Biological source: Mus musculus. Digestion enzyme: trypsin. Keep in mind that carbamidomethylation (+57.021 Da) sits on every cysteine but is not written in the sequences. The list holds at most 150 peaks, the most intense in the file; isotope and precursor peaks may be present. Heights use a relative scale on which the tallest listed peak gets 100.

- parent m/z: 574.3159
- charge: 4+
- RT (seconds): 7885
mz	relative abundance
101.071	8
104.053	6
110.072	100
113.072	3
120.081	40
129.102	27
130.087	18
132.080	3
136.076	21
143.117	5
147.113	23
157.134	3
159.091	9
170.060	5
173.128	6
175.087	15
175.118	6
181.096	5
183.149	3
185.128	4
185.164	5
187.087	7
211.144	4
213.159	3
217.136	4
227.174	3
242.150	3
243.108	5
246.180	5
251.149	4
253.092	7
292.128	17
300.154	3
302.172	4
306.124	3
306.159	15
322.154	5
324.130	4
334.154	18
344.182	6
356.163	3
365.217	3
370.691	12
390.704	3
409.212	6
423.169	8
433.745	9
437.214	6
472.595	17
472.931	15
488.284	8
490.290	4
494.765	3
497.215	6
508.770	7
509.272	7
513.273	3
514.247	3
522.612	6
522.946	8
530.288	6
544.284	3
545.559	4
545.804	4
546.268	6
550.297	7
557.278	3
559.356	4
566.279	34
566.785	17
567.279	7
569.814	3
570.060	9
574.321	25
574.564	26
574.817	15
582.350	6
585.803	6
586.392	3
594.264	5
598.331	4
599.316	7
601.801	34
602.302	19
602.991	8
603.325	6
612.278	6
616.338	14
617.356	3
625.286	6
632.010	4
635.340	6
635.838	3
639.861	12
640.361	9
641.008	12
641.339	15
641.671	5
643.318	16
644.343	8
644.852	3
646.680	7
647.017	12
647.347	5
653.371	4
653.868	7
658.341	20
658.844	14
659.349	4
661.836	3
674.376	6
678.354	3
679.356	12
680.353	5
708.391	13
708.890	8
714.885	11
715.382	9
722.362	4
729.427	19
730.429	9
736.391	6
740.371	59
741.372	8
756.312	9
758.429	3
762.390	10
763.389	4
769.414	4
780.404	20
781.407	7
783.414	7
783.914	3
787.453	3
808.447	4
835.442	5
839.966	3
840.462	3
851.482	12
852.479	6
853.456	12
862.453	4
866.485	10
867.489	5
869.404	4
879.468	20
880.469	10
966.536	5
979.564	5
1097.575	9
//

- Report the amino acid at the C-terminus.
  Lysine (K)

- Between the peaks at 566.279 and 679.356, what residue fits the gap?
  Difference 113.077, in line with leucine or isoleucine (L/I) (residue mass 113.084).

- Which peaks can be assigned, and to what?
  147.113: y1 +K, 246.180: y2 +V, 488.284: y4 +NQ, 616.338: y5 +Q, 729.427: y6 +L, 365.217: y6²⁺, 866.485: y7 +H, 433.745: y7²⁺, 979.564: y8 +L, 490.290: y8²⁺, 582.350: y10²⁺ +AI, 639.861: y11²⁺ +D, 708.391: y12²⁺ +H, 472.595: y12³⁺, 808.447: y14²⁺ +TV, 545.559: y18⁴⁺, 566.279: b4, 679.356: b5 +L, 780.404: b6 +T, 390.704: b6²⁺, 879.468: b7 +V, 508.770: b8²⁺ +H, 601.801: b10²⁺ +DA, 658.341: b11²⁺ +I, 714.885: b12²⁺ +L, 783.414: b13²⁺ +H, 522.612: b13³⁺, 839.966: b14²⁺ +L, 602.991: b15³⁺ +Q, 641.008: b16³⁺ +N, 129.102: y1-H2O, 130.087: y1-NH3, 599.316: y5-NH3, 762.390: b6-H2O, 862.453: b7-NH3, 557.278: b9-H2O²⁺, 851.482: a7, 569.814: parent-H2O⁴⁺, 570.060: parent-NH3⁴⁺, 157.134: AI-CO internal, 185.128: AI internal, 227.174: IL internal, 242.150: LQ internal, 243.108: QN internal, 251.149: LH internal, 253.092: HD internal, 300.154: DAI internal, 324.130: HDA internal, 437.214: HDAI internal, 509.272: FFLT internal, 101.071: imm. Q, 110.072: imm. H, 120.081: imm. F, 472.931: y12³⁺ M+1, 522.946: b13³⁺ M+1, 567.279: b4 M+1, 602.302: b10²⁺ M+1, 603.325: b15³⁺ M+1, 640.361: y11²⁺ M+1, 641.339: b16³⁺ M+1, 641.671: b16³⁺ M+2, 658.844: b11²⁺ M+1, 659.349: b11²⁺ M+2, 680.353: b5 M+1, 708.890: y12²⁺ M+1, 715.382: b12²⁺ M+1, 730.429: y6 M+1, 763.389: b6-H2O M+1, 781.407: b6 M+1, 783.914: b13²⁺ M+1, 840.462: b14²⁺ M+1, 852.479: a7 M+1, 867.489: y7 M+1, 880.469: b7 M+1

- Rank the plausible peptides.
  1. DRFFLTVHDAILHLQNQVK (very high, 99%)
Probable co-eluting peptide: FWYQMILPPHFDK, 3+, precursor 574.62. Ions: 334.154: b2, 497.215: b3, 546.268: y4, 643.318: y5, 740.371: y6, 756.312: b5, 853.456: y7, 869.404: b6, 966.536: y8, 1097.575: y9